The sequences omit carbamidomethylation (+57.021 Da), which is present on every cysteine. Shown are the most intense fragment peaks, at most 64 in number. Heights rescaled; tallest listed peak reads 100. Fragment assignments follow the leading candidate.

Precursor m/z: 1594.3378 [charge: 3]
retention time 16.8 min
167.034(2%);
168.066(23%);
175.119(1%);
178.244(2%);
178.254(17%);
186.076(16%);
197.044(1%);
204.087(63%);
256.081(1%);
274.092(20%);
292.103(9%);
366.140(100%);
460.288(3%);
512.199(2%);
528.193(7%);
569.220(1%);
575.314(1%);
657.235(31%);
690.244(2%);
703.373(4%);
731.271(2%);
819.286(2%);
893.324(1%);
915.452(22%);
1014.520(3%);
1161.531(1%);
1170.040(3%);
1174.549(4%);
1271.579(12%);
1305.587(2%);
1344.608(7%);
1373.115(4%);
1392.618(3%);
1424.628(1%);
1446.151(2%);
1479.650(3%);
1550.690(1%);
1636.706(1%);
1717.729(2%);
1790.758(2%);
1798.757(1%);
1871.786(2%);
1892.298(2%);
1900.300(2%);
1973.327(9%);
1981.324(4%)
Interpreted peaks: y1 (175.119); y4 (460.288); y5 (575.314); y6 (703.373); y8 (915.452); y9 (1014.520); y10 (1174.549); y11 (1305.587); y12 (1392.618); y13 (1479.650); y14 (1550.690); b13 (1424.628); b15 (1636.706); ox HexNAc-2H2O (168.066); ox HexNAc-H2O (186.076); ox HexNAc (204.087); ox HexHexNAc (366.140); ox HexHexNAcFuc (512.199); ox Hex2HexNAc (528.193); Y0^2+ (1170.040); Y1^2+ (1271.579); Y1+Fuc^2+ (1344.608); Y2^2+ (1373.115); Y2+Fuc^2+ (1446.151)
Proposed sequence: GLTFQQNASSMCVPDQDTAIR plus an N-glycan near 2442 Da; its composition is open (prob. 90%)

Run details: Source organism: Homo sapiens. Enzyme: trypsin. Fragment spectra were generated by HCD and measured on Orbitrap Fusion Lumos.